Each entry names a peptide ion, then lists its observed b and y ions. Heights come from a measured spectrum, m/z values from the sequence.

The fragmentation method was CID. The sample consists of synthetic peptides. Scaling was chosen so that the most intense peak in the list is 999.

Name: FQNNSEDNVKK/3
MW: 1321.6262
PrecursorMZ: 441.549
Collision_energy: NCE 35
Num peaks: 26
138.108 1 y2++
147.113 117 y1+
187.642 6 y3++
244.663 217 y4++
275.208 102 y2+
276.134 999 b2+
302.177 295 y5++
366.698 80 y6++
374.276 108 y3+
390.177 82 b3+
410.214 738 y7++
467.235 130 y8++
488.319 249 y4+
504.220 99 b4+
588.286 904 y10++
588.768 904 b10++
591.252 54 b5+
603.346 443 y5+
720.295 15 b6+
732.389 98 y6+
819.421 113 y7+
835.322 26 b7+
933.464 15 y8+
949.365 10 b8+
1048.433 29 b9+
1176.528 1 b10+

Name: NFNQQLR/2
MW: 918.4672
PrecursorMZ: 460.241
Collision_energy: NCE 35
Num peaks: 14
175.119 116 y1+
262.119 309 b2+
272.664 2 y4++
288.203 120 y2+
329.685 25 y5++
376.162 44 b3+
403.219 214 y6++
416.262 111 y3+
504.220 46 b4+
544.320 203 y4+
632.279 48 b5+
658.363 999 y5+
745.363 80 b6+
805.432 11 y6+

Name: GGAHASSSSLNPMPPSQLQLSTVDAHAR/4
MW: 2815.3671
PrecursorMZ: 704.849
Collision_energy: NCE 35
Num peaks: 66
223.454 4 y6+++
246.156 4 y2+
257.137 2 y7+++
285.143 2 y5++
286.147 2 y8+++
323.146 4 b4+
323.842 3 y9+++
328.143 2 b8++
366.528 1 y10+++
371.659 4 b9++
383.215 2 y3+
385.201 4 y7++
394.183 3 b5+
404.223 3 y11+++
428.201 11 b10++
446.909 3 y12+++
454.252 6 y4+
475.920 14 y13+++
481.215 3 b6+
485.223 105 b11++
485.259 105 y9++
508.271 7 y14+++
533.749 123 b12++
540.622 203 y15+++
549.289 5 y10++
568.247 6 b7+
569.279 10 y5+
599.269 127 b13++
616.653 228 y17+++
647.796 37 b14++
654.667 132 y18+++
655.279 132 b8+
668.347 7 y6+
669.860 9 y12++
692.362 28 y19+++
696.322 128 b15++
713.376 7 y13++
721.372 1 y20+++
742.311 17 b9+
761.902 26 y14++
769.395 7 y7+
779.394 3 y22+++
803.868 6 b17++
808.404 10 y23+++
810.429 999 y15++
855.396 41 b10+
856.427 20 y8+
860.410 7 b18++
875.949 33 y16++
901.449 9 y26+++
920.456 8 y27+++
924.439 351 b19++
924.475 351 y17++
969.438 103 b11+
969.511 103 y9+
981.497 36 y18++
1024.497 1 b21++
1066.491 5 b12+
1075.021 1 b22++
1081.555 6 y20++
1097.570 2 y10+
1124.555 2 b23++
1197.532 25 b13+
1210.654 1 y11+
1217.587 1 b25++
1247.621 2 y24++

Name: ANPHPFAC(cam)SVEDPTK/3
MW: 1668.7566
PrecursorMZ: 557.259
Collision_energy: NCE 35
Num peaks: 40
173.110 2 y3++
186.087 60 b2+
248.160 5 y2+
259.130 2 b5++
283.140 4 b3+
295.145 4 y5++
344.679 20 y6++
345.213 53 y3+
368.182 15 b7++
388.195 28 y7++
420.199 32 b4+
448.198 149 b8++
460.240 41 y4+
468.211 54 y8++
491.714 52 b9++
503.729 11 y9++
517.252 7 b5+
541.248 111 b10++
577.263 7 y10++
589.283 196 y5+
605.769 42 b11++
625.790 68 y11++
663.283 53 b12++
664.320 17 b6+
688.351 128 y6+
694.319 11 y12++
711.809 10 b13++
735.357 55 b7+
742.846 999 y13++
762.333 22 b14++
775.383 113 y7+
799.867 11 y14++
895.388 27 b8+
935.414 6 y8+
982.420 18 b9+
1006.451 2 y9+
1081.488 2 b10+
1153.519 1 y10+
1250.572 13 y11+
1325.558 1 b12+

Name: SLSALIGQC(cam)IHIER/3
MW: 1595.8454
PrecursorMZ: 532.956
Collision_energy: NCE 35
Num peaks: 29
175.119 2 y1+
201.123 55 b2+
209.126 1 y3++
277.656 7 y4++
288.155 14 b3+
304.162 3 y2+
334.198 3 y5++
359.193 13 b4+
414.213 25 y6++
417.246 4 y3+
472.277 65 b5+
478.243 58 y7++
506.753 367 y8++
554.305 10 y4+
563.295 250 y9++
585.361 91 b6+
619.837 188 y10++
642.382 16 b7+
647.353 4 b12++
655.356 127 y11++
698.872 999 y12++
711.874 1 b13++
770.441 7 b8+
827.419 2 y6+
930.471 2 b9+
955.478 1 y7+
1012.499 1 y8+
1043.555 1 b10+
1125.583 1 y9+

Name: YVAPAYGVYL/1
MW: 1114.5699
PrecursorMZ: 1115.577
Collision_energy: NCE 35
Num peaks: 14
334.176 3 b3+
394.234 1 y3+
431.229 5 b4+
451.255 5 y4+
502.266 40 b5+
614.318 89 y5+
665.329 180 b6+
685.356 5 y6+
722.351 224 b7+
782.408 999 y7+
821.419 995 b8+
853.445 444 y8+
952.514 1 y9+
984.483 734 b9+

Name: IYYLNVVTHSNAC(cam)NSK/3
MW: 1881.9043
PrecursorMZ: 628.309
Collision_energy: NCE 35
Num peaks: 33
234.145 5 y2+
277.155 54 b2+
290.131 1 y5++
347.153 9 y6++
348.188 2 y3+
440.218 33 b3+
459.198 12 y8++
508.218 8 y4+
509.722 19 y9++
552.298 12 b9++
553.302 20 b4+
559.256 76 y10++
579.255 14 y5+
595.814 7 b10++
608.791 21 y11++
652.835 16 b11++
665.812 115 y12++
667.345 5 b5+
688.354 10 b12++
693.298 4 y6+
722.354 96 y13++
766.413 8 b6+
780.331 7 y7+
803.886 999 y14++
825.391 4 b14++
865.482 7 b7+
885.417 120 y15++
917.389 2 y8+
966.529 2 b8+
1018.437 5 y9+
1103.588 1 b9+
1117.505 1 y10+
1190.620 1 b10+

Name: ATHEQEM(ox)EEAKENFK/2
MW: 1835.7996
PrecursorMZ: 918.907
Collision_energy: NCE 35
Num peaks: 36
294.181 42 y2+
310.151 63 b3+
408.224 194 y3+
422.169 8 b7++
439.194 218 b4+
486.690 3 b8++
537.267 256 y4+
551.211 3 b9++
567.252 160 b5+
571.263 8 y9++
650.777 22 b11++
665.362 219 y5+
696.295 282 b6+
699.814 5 y11++
715.299 30 b12++
736.399 334 y6+
764.335 105 y12++
772.320 138 b13++
832.865 999 y13++
843.330 140 b7+
845.854 442 b14++
865.441 240 y7+
883.388 105 y14++
972.373 178 b8+
994.484 149 y8+
1101.415 296 b9+
1141.519 207 y9+
1172.452 376 b10+
1270.562 163 y10+
1300.547 219 b11+
1398.621 175 y11+
1429.590 96 b12+
1527.663 148 y12+
1543.633 95 b13+
1664.722 4 y13+
1690.701 8 b14+

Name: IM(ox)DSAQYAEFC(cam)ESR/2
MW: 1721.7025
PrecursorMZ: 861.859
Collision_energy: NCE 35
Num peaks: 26
261.127 51 b2+
262.151 77 y2+
376.154 86 b3+
391.194 84 y3+
463.186 97 b4+
531.221 35 y8++
534.223 75 b5+
551.224 481 y4+
662.281 252 b6+
698.293 811 y5+
731.799 10 y12++
805.317 102 y13++
825.345 313 b7+
827.335 764 y6+
896.382 186 b8+
898.372 999 y7+
1025.424 267 b9+
1061.436 921 y8+
1172.493 330 b10+
1189.494 477 y9+
1260.531 235 y10+
1332.524 52 b11+
1347.563 155 y11+
1461.566 90 b12+
1462.590 392 y12+
1548.598 22 b13+

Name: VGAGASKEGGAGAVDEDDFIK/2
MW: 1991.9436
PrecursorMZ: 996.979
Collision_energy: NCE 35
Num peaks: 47
285.156 4 b4+
356.193 49 b5+
407.265 283 y3+
443.225 67 b6+
507.254 29 b13++
522.292 399 y4+
571.320 202 b7+
590.280 6 y11++
614.302 20 b15++
637.319 185 y5+
647.302 10 y13++
678.823 24 b16++
700.362 319 b8+
711.823 18 y14++
736.337 37 b17++
757.384 185 b9+
766.362 700 y6+
775.870 164 y15++
793.850 121 b18++
814.405 125 b10+
819.386 324 y16++
867.384 150 b19++
881.389 504 y7+
883.416 370 y18++
885.442 348 b11+
942.464 97 b12+
980.457 325 y8+
1013.501 195 b13+
1051.494 148 y9+
1108.516 626 y10+
1112.569 369 b14+
1179.553 235 y11+
1227.596 674 b15+
1236.574 304 y12+
1293.596 999 y13+
1356.639 136 b16+
1422.638 581 y14+
1471.666 391 b17+
1550.733 169 y15+
1586.693 307 b18+
1637.765 136 y16+
1708.802 14 y17+
1733.761 89 b19+
1765.824 7 y18+
1836.861 1 y19+
1846.845 56 b20+
1893.882 1 y20+

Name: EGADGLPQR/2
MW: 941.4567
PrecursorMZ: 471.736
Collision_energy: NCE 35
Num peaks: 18
175.119 25 y1+
187.071 7 b2+
258.108 10 b3+
303.178 19 y2+
343.185 6 y6++
373.135 21 b4+
378.704 7 y7++
400.230 999 y3+
407.214 2 y8++
430.157 6 b5+
513.314 34 y4+
543.241 90 b6+
570.336 92 y5+
640.294 2 b7+
685.363 47 y6+
756.400 12 y7+
768.352 7 b8+
813.421 1 y8+

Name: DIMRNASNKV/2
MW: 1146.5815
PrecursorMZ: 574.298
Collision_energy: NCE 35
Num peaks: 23
229.118 125 b2+
246.181 102 y2+
316.672 3 y6++
351.174 9 b6++
360.159 56 b3+
360.224 56 y3+
394.690 28 b7++
394.722 28 y7++
447.256 83 y4+
451.711 54 b8++
460.243 180 y8++
515.759 180 b9++
516.785 972 y9++
518.293 54 y5+
630.303 109 b5+
632.336 57 y6+
701.340 549 b6+
788.372 603 b7+
788.437 603 y7+
902.415 999 b8+
919.478 119 y8+
1030.510 82 b9+
1032.562 21 y9+

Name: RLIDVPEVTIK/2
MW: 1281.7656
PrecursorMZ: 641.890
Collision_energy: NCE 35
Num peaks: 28
260.197 99 y2+
270.192 9 b2+
295.181 3 y5++
299.190 10 b5++
347.716 33 b6++
361.245 143 y3+
383.277 30 b3+
393.242 8 y7++
412.237 29 b7++
450.755 6 y8++
460.313 315 y4+
461.771 93 b8++
498.303 999 b4+
507.298 16 y9++
512.295 214 b9++
568.837 39 b10++
589.356 46 y5+
597.372 489 b5+
686.408 161 y6+
694.425 26 b6+
785.477 723 y7+
823.467 660 b7+
900.504 30 y8+
922.536 359 b8+
1013.588 20 y9+
1023.583 409 b9+
1126.672 70 y10+
1136.667 409 b10+